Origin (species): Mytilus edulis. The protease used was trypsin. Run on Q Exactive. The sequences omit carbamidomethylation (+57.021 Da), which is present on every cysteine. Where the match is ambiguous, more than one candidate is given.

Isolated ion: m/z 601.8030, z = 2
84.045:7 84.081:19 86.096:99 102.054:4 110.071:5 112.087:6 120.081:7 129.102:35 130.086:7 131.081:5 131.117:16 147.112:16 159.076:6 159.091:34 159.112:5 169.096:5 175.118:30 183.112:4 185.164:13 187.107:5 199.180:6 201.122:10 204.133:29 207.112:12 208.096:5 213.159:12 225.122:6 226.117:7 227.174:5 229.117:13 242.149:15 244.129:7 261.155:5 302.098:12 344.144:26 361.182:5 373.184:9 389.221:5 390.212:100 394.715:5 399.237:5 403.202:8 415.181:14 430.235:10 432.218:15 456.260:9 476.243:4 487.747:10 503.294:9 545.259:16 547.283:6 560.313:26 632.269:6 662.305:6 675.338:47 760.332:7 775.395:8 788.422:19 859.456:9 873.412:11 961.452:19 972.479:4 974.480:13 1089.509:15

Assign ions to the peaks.
mz,ion
175.118,y1 +R
361.182,y3 +AD
432.218,y4 +A
560.313,y5 +K
675.338,y6 +D
788.422,y7 +I
394.715,y7²⁺
859.456,y8 +A
430.235,y8²⁺
974.480,y9 +D
487.747,y9²⁺
1089.509,y10 +D
545.259,y10²⁺
229.117,b2 +ID
344.144,b3 +D
415.181,b4 +A
201.122,a2
244.129,DK internal
302.098,DDA internal
84.081,imm K-NH3
86.096,imm L/I
112.087,imm R-NH3

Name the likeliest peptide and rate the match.
IDDAIDKAADR (secure, 99%)

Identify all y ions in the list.
y1, y3, y4, y5, y6, y7, y8, y9 and y10.